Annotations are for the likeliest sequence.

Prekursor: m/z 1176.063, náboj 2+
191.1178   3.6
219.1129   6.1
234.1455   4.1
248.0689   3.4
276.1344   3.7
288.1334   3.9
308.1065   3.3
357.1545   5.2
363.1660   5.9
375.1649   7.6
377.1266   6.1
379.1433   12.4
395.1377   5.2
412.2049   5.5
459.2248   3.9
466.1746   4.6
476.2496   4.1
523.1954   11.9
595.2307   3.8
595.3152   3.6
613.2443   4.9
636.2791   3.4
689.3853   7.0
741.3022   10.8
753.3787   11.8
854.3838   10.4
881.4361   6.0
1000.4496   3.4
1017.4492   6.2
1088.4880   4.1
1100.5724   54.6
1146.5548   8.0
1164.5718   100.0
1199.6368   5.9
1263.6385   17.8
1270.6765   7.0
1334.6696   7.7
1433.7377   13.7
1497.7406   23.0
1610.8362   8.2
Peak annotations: 191.1178 = a(2); 219.1129 = b(2); 234.1455 = y(2); 248.0689 = C(cam)S internal; 276.1344 = FQ internal; 308.1065 = FC(cam) internal; 363.1660 = SFQ internal; 377.1266 = FC(cam)S-H2O internal; 379.1433 = b(3); 395.1377 = FC(cam)S internal; 466.1746 = b(4); 476.2496 = SFQI internal; 523.1954 = C(cam)SFQ internal; 595.2307 = b(5)-H2O; 595.3152 = y(5); 613.2443 = b(5); 689.3853 = y(7)-CH4SO; 741.3022 = b(6); 753.3787 = y(7); 854.3838 = b(7); 881.4361 = y(8); 1017.4492 = b(8); 1088.4880 = b(9); 1100.5724 = y(10)-CH4SO; 1146.5548 = y(10)-H2O; 1164.5718 = y(10); 1199.6368 = y(11)-CH4SO; 1263.6385 = y(11); 1270.6765 = y(12)-CH4SO; 1334.6696 = y(12); 1433.7377 = y(13)-CH4SO; 1497.7406 = y(13); 1610.8362 = y(14)
Plausible peptides:
* AFC(cam)SFQIYAVPWQGTM(ox)TLSK (confidence 0.99)
Modifications: carbamidomethylation on C3 and oxidation on M16
Monoisotopic mass: 2350.1126 Da
Explained intensity: 92%
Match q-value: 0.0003
Protein's organism: Homo sapiens
Observed mass: 2350.111 Da

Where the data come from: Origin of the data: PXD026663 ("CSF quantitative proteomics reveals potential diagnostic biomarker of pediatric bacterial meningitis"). Derived from Homo sapiens. The sample: material: cerebrospinal fluid. Proteins were proteolysed with trypsin. Acquisition was done on Q Exactive. Fragments with a clear isotope pattern were recalculated as singly charged ions.